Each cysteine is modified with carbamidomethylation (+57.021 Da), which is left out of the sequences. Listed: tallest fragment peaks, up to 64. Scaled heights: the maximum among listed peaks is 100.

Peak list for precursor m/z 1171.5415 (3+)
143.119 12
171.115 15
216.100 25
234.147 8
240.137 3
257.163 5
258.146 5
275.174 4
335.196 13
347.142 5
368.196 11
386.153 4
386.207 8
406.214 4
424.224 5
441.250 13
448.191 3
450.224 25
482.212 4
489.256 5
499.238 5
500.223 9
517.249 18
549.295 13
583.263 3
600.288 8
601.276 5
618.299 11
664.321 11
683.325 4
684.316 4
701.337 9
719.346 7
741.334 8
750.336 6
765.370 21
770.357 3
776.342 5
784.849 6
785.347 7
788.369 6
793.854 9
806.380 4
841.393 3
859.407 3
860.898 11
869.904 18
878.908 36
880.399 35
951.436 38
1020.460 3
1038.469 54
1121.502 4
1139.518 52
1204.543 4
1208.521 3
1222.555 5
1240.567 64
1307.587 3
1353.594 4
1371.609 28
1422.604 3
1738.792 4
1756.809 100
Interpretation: (+42.01)-NGREEEQTAEEILSKGLSQMTTSADTDVDTSK - 0.85
Modifications: acetylation on the N-terminus
Chemical formula: C141H234N40O62S
Theoretical neutral mass: 3511.6108 Da
Share of listed intensity explained: 78%
Precursor neutral mass: 3511.603 Da
Residues the ladder does not order: N1-K15, G16-L17, S31-K32
Identified fragments: int(GL-CO) = 143.12, int(GL) = 171.12, int(SQ) = 216.10, y2 = 234.15, int(GLS-H2O) = 240.14, int(GLS) = 258.15, y3 = 335.20, int(SQM) = 347.14, int(GLSQ) = 386.21, int(SQMT) = 448.19, y4 = 450.22, y5 = 549.30, y6 = 664.32, y14-H2O²⁺ = 741.33, y14²⁺ = 750.34, y7 = 765.37, y15-H2O²⁺ = 784.85, y15-NH3²⁺ = 785.35, y15²⁺ = 793.85, y16-H2O²⁺ = 841.39, y17-H2O²⁺ = 869.90, y17²⁺ = 878.91, y8 = 880.40, y9 = 951.44, y10-H2O = 1020.46, y10 = 1038.47, y11-H2O = 1121.50, y11 = 1139.52, y12-H2O = 1222.56, y12 = 1240.57, y13-H2O = 1353.59, y13 = 1371.61, y17-H2O = 1738.79, y17 = 1756.81

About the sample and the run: The sample comes from Homo sapiens. Fragmented using HCD.